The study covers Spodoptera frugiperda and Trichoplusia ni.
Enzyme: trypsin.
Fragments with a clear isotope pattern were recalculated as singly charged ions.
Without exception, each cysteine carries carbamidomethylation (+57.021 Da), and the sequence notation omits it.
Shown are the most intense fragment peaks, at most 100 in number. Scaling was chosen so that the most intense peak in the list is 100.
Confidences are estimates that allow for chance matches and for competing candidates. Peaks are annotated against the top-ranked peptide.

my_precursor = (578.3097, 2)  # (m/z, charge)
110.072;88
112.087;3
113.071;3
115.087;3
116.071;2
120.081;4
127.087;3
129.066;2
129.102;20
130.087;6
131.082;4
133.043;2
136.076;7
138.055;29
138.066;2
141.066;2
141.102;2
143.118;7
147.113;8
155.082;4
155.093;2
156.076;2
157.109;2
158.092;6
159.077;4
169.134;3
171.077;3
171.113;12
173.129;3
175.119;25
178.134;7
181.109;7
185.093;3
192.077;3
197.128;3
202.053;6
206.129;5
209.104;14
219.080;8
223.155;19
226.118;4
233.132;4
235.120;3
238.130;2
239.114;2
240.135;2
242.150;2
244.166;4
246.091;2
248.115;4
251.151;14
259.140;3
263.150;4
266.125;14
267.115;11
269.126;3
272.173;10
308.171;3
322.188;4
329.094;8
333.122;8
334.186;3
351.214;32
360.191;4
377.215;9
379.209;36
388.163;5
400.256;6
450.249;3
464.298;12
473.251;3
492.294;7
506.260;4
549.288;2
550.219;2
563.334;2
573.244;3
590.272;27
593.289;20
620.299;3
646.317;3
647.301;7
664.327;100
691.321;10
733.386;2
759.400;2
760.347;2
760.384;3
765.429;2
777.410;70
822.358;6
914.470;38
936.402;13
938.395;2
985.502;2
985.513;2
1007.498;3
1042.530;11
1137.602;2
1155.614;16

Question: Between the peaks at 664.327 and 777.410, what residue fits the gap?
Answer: Taking the difference yields 113.083, in agreement with leucine or isoleucine (L/I), residue mass 113.084.

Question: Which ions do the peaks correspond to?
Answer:
* 175.119 = y1
* 377.215 = y3
* 506.260 = y4
* 593.289 = y5
* 664.327 = y6
* 777.410 = y7
* 914.470 = y8
* 985.502 = y9
* 1042.530 = y10
* 171.113 = b2
* 242.150 = b3
* 379.209 = b4
* 492.294 = b5
* 563.334 = b6
* 157.109 = y1-H2O
* 158.092 = y1-NH3
* 259.140 = y2-NH3
* 360.191 = y3-NH3
* 646.317 = y6-H2O
* 647.301 = y6-NH3
* 759.400 = y7-H2O
* 760.384 = y7-NH3
* 143.118 = a2
* 351.214 = a4
* 464.298 = a5
* 1155.614 = p
* 129.066 = GA internal
* 131.082 = AS-CO internal
* 141.066 = AS-H2O internal
* 159.077 = AS internal
* 181.109 = AH-CO internal
* 209.104 = AH internal
* 223.155 = HI-CO internal
* 251.151 = HI internal
* 266.125 = GAH internal
* 322.188 = AHI internal
* 110.072 = immonium H
* 112.087 = immonium R-NH3

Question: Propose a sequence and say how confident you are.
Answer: {"LGAHIASETTR": "99%"}

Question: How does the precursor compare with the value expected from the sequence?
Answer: Compared with the calculated m/z (578.3095), the error amounts to +0.4 ppm.